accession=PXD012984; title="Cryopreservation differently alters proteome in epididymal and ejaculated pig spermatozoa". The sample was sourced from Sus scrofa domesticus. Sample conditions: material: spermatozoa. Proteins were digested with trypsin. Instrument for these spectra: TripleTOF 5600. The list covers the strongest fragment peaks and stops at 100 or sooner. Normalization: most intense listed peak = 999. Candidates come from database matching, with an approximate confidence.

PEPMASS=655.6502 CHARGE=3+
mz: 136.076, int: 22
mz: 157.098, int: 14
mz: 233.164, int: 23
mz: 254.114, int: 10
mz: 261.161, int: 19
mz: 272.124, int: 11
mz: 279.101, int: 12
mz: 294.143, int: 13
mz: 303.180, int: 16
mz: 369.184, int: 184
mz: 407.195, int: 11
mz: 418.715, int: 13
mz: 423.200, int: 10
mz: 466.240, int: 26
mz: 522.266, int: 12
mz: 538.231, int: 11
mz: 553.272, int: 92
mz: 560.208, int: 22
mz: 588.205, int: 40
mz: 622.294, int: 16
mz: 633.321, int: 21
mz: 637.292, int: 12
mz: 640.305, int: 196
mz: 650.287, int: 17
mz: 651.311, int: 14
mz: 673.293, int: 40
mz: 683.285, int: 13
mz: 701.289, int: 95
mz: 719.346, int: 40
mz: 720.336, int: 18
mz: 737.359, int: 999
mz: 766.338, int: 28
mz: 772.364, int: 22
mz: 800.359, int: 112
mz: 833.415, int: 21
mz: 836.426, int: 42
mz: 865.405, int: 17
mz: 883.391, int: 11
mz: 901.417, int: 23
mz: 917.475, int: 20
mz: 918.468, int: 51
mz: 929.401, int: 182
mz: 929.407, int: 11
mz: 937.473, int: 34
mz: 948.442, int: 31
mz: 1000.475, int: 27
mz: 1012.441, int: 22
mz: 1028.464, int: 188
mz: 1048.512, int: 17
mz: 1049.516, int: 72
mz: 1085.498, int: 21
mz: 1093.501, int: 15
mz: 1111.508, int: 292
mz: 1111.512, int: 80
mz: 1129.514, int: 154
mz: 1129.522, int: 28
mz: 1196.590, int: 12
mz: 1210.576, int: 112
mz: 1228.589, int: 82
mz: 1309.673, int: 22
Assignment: YDGDHLVEVTVPSSYAGR (99%)
Modifications: none
Molecular formula: C86H129N23O30
Calculated mass: 1963.9276 Da
Explained intensity: 82%
Neutral mass: 1963.929 Da
Matched peaks:
imm. Y	136.076
int(PSS-H2O)	254.114
int(PSS)	272.124
b(2)+	279.101
y(3)+	303.180
y(7)++	369.184
y(8)++	418.715
int(GDHL)	423.200
y(4)+	466.240
y(5)+	553.272
a(5)+	560.208
b(5)+	588.205
y(6)-H2O+	622.294
y(6)+	640.305
a(6)+	673.293
b(6)-H2O+	683.285
b(6)+	701.289
y(7)-H2O+	719.346
y(7)-NH3+	720.336
y(7)+	737.359
a(7)+	772.364
b(7)+	800.359
y(8)+	836.426
b(8)+	929.401
y(9)+	937.473
a(9)+	1000.475
b(9)+	1028.464
b(10)-H2O+	1111.508
b(10)+	1129.514
b(11)-H2O+	1210.576
b(11)+	1228.589